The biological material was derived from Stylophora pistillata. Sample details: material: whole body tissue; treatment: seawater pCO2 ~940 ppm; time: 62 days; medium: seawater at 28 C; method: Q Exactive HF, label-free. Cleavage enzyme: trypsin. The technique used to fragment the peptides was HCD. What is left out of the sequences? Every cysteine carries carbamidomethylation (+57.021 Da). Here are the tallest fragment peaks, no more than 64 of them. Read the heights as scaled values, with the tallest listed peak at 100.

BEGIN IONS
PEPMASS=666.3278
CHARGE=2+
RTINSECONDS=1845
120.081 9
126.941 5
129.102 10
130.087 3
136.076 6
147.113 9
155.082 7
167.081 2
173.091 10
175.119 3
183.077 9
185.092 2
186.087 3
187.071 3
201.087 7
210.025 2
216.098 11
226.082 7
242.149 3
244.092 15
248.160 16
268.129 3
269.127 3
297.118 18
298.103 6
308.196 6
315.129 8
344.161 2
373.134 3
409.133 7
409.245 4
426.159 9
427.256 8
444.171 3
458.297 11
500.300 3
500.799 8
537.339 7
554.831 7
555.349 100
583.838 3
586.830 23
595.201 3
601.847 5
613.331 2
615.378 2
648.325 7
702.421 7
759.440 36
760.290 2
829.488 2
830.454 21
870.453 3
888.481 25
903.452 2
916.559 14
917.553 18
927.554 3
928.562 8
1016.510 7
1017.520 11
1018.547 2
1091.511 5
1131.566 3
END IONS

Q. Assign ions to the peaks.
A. 147.113 -> y1; 248.160 -> y2; 458.297 -> y4; 555.349 -> y5; 702.421 -> y6; 759.440 -> y7; 888.481 -> y8; 1017.520 -> y9; 1131.566 -> y10; 201.087 -> b2; 315.129 -> b3; 444.171 -> b4; 129.102 -> y1-H2O; 130.087 -> y1-NH3; 537.339 -> y5-H2O; 183.077 -> b2-H2O; 297.118 -> b3-H2O; 298.103 -> b3-NH3; 426.159 -> b4-H2O; 173.091 -> a2; 186.087 -> internal-AN; 187.071 -> internal-EG; 216.098 -> internal-NE-CO; 226.082 -> internal-NE-H2O; 244.092 -> internal-NE; 308.196 -> internal-PPI; 373.134 -> internal-NEE; 409.245 -> internal-PPIT; 120.081 -> imm(F)

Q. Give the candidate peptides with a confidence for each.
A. EANEEGFPPITK
How sure: 99%